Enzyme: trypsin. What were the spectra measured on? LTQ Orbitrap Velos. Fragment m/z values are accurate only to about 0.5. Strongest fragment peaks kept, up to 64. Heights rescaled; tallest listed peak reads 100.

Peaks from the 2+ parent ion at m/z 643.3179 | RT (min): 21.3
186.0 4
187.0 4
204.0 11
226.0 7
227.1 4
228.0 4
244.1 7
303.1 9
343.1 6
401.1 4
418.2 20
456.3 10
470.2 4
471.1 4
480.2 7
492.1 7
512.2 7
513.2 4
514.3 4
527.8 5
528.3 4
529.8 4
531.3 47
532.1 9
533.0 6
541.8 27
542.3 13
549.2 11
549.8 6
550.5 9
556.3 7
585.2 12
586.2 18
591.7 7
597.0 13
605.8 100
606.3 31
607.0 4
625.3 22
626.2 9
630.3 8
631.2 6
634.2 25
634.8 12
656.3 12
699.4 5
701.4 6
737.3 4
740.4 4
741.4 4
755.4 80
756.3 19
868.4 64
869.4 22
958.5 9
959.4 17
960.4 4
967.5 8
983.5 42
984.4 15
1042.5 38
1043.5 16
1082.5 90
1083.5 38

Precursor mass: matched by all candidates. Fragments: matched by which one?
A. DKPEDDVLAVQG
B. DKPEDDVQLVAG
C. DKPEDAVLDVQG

C, i.e. DKPEDAVLDVQG. Matched b and y ion counts: 14 for A, 7 for B and 19 for C.

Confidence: very strong, 99%
Assignments: b11++ 605.8, b10+ 1082.5, b7+ 755.4, b8+ 868.4, y5+ 531.3, b9+ 983.5, b10+ 13C 1083.5, y10+ 1042.5, b10++ 541.8, parent-H2O++ 634.2, b8+ 13C 869.4, y4+ 418.2, b7+ 13C 756.3, y10+ 13C 1043.5, b9+ 13C 984.4, b6+ 656.3, b5+ 585.2, y2+ 204.0, y5+ 13C 532.1, y3+ 303.1, y6+ 630.3, b2-H2O+ 226.0, b2+ 244.1, y7+ 701.4, y5-NH3+ 514.3, y2-H2O+ 186.0, b7-H2O+ 737.3, y4-NH3+ 401.1, b4+ 470.2